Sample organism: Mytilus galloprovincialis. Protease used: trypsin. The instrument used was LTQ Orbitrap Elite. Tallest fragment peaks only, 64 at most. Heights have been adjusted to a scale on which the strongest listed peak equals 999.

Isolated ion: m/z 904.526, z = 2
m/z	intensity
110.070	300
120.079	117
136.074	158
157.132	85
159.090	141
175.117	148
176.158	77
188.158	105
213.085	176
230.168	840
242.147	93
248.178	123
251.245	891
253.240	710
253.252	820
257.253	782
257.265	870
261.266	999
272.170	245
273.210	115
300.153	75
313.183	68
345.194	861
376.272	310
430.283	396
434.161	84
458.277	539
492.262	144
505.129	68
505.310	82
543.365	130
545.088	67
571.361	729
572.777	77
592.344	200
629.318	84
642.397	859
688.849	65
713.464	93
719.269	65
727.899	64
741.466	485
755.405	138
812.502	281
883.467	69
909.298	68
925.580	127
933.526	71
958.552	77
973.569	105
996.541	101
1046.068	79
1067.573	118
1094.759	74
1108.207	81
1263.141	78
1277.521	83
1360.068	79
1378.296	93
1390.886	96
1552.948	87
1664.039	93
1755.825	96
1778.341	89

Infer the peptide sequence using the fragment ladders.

The precursor is at m/z 904.526, its charge is 2+, and its neutral mass is 1807.037 Da.

y series read C-terminus first; origin at water plus a proton (19.018):
y1 376.272: +357.254 = K(+229.16)
y2 505.310: +129.038 = E
y3 592.344: +87.034 = S
y4 755.405: +163.061 = Y
y5 883.467: +128.062 = Q
y6 996.541: +113.074 = L/I
y7 1067.573: +71.032 = A
What remains between the final y ion and the whole peptide (MH+)? 740.47 = unidentified residues

For the b series, read from the N-terminus and start from a proton (1.007):
b1 345.194: +344.187 = D with the terminal +229.16
b2 458.277: +113.083 = L/I
b3 571.361: +113.084 = L/I
b4 642.397: +71.036 = A
b5 741.466: +99.069 = V
b6 812.502: +71.036 = A
b7 925.580: +113.078 = L/I

The peptide comes out as [+229.1629]-DLIAVAIQYSEK[+229.1629], calculated mass 1807.050 Da. Caveat: nothing in these steps tells L from I.

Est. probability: 0.99
Assigned peaks: 376.272 is y1; 505.310 is y2; 592.344 is y3; 755.405 is y4; 883.467 is y5; 996.541 is y6; 1067.573 is y7; 345.194 is b1; 458.277 is b2; 571.361 is b3; 642.397 is b4; 741.466 is b5; 812.502 is b6; 925.580 is b7; 430.283 is a2; 543.365 is a3; 713.464 is a5; 242.147 is internal AVA; 313.183 is internal AIQ; 136.074 is imm. Y; 230.168 is tag ion